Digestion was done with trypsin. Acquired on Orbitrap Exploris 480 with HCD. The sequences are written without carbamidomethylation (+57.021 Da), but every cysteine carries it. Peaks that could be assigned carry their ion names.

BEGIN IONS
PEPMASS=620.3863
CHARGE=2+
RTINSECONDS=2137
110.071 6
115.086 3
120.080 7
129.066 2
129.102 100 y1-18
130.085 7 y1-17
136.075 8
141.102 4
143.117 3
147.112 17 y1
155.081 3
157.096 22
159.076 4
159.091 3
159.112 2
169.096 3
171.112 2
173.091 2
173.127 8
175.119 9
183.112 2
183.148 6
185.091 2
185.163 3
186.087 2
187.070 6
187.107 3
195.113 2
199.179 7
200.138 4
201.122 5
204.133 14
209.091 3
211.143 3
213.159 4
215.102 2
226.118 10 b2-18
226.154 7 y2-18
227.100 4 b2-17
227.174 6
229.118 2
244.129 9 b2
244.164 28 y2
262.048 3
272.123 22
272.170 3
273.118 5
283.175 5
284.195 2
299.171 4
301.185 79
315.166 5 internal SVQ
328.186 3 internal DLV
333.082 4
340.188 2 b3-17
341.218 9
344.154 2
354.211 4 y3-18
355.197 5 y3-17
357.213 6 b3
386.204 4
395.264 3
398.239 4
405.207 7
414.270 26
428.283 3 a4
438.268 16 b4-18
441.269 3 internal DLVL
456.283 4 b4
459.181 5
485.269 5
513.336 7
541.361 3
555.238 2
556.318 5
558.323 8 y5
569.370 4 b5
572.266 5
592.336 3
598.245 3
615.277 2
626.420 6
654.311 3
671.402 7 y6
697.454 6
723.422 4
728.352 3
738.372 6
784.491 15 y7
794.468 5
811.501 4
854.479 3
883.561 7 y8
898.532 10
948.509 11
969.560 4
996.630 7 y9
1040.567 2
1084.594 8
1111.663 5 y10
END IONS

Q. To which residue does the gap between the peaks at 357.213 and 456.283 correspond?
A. A difference of 99.070 is observed; it matches valine (V), residue mass 99.068.

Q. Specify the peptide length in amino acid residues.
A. 11 residues long.

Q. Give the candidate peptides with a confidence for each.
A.
  KDLVLISVQPK	firm, 99%

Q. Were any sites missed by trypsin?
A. n = 1; after K1.

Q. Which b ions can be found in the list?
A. b2, b3, b4 and b5.

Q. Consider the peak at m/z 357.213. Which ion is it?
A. The ion b3 gives the peak at m/z 357.213; it corresponds to the first 3 residues (KDL), charge 1+.